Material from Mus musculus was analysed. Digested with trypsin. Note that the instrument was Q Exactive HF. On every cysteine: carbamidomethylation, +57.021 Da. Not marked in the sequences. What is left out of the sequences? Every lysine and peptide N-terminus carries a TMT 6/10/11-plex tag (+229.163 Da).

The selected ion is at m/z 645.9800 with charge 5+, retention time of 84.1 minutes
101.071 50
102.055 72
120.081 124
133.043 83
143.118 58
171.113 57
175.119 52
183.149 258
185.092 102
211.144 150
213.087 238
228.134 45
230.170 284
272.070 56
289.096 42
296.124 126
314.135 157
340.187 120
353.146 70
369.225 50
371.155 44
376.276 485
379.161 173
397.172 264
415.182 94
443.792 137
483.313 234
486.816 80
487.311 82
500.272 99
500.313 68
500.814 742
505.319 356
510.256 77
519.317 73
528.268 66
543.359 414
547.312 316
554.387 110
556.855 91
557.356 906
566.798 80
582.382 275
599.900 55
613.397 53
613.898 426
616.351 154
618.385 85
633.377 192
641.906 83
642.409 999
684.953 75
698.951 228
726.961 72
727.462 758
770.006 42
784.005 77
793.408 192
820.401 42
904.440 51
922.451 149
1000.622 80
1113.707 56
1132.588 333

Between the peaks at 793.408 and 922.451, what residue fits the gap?
The two peaks differ by 129.043; this matches glutamate (E), residue mass 129.043.

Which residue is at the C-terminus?
Lysine, written K.

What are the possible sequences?
VKAENIIGLGLPDTTIPIECQEK (prob. 90%)

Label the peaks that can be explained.
642.409 [b8^2], 557.356 [b6^2], 727.462 [b10^2], 500.814 [b5^2], 376.276 [y1], 613.898 [b7^2], 505.319 [y2], 1132.588 [y7], 230.170 [whole tag], 183.149 [int(LP-CO)], 213.087 [int(PD)], 698.951 [b9^2], 633.377 [y3], 793.408 [y4], 314.135 [int(PDT)], 616.351 [y3-NH3], 211.144 [int(LP)], 922.451 [y5], 443.792 [b4^2], 296.124 [int(PDT-H2O)], 340.187 [int(PIE)], 185.092 [int(PD-CO)], 415.182 [int(PDTT)], 133.043 [immonium C(cam)], 487.311 [y2-H2O], 566.798 [y7^2], 1000.622 [b5], 784.005 [b11^2], 102.055 [immonium E], 528.268 [int(PDTTI)], 143.118 [int(IG-CO)], 171.113 [int(IG)], 1113.707 [b6], 904.440 [y5-H2O], 101.071 [immonium Q], 228.134 [int(NI)], 289.096 [int(CQ)]

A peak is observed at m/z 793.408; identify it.
That's y4 at m/z 793.408, in other words the last 4 residues (CQEK), charge 1+.

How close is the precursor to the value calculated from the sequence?
Referenced to the computed m/z of 645.9733, the error is +10.4 ppm.

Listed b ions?
b4, b5, b6, b7, b8, b9, b10 and b11.

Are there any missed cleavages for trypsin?
1, namely after K2.